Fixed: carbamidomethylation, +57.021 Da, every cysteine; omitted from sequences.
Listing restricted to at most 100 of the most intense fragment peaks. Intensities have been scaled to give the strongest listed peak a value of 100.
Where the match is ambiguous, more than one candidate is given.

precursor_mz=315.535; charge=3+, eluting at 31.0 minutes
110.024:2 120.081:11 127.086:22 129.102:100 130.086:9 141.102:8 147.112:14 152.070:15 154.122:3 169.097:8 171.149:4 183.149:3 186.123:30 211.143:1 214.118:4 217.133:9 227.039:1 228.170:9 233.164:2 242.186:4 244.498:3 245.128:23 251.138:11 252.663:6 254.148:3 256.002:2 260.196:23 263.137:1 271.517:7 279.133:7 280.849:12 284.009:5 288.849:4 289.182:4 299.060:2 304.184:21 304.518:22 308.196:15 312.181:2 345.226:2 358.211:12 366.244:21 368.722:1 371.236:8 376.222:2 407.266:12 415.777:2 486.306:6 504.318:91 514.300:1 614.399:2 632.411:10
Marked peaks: 120.08 imm F, 129.10 y1-H2O, 130.09 y1-NH3, 147.11 y1, 186.12 a2, 214.12 b2, 217.13 internal PF-CO, 228.17 internal VK, 242.19 y2-H2O, 244.50 y6^3, 245.13 internal PF, 252.66 y4^2, 260.20 y2, 308.20 y5-NH3^2, 358.21 internal PFL, 366.24 y6^2, 407.27 y3, 415.78 y7^2, 486.31 y4-H2O, 504.32 y4, 632.41 y5
Proposed sequence: NVVKPFLK [secure]
Mods: none | Elemental formula: C46H77N11O10 | Theoretical neutral mass: 943.5855 Da | Bond coverage: 7 of 7 | Species: Homo sapiens

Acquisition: Species: Homo sapiens. MS/MS fragmentation: HCD.